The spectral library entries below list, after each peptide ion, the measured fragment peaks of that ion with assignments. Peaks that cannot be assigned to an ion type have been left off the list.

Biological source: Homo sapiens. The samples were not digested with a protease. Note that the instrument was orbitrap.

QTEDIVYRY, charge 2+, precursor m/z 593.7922
84.045  21 [imm(E-H2O)];
86.097  52 [imm(L/I)];
101.071  13 [a1];
102.056  25 [imm(E)];
136.076  73 [imm(Y)];
182.081  55 [y1];
212.102  20 [b2-H2O];
213.086  12 [b2-NH3];
245.076  14 [int. ED];
338.183  24 [y2];
456.174  19 [b4-H2O];
457.156  30 [b4-NH3];
501.245  61 [y3];
600.315  100 [y4];
713.396  60 [y5];
828.423  67 [y6];
957.459  66 [y7];
987.486  16 [b8-H2O];
1005.500  33 [b8]
Confidence in the match: confident, 99%

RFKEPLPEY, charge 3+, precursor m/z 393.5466
84.043  6 [imm(E-H2O)];
84.081  10 [imm(K-NH3)];
86.097  29 [imm(L/I)];
102.055  8 [imm(E)];
136.076  100 [imm(Y)];
182.082  54 [y1];
183.150  15 [int. PL-CO];
199.109  12 [int. EP-CO];
211.144  5 [int. PL];
227.103  19 [int. EP];
293.115  6 [y2-H2O];
304.178  9 [b2];
432.273  7 [b3];
543.303  5 [b4-H2O];
561.318  17 [b4];
658.368  27 [b5];
743.457  39 [a6];
771.453  38 [b6];
840.510  33 [a7];
868.508  4 [b7];
1178.618  22 [parent]
Confidence in the match: confident, 99%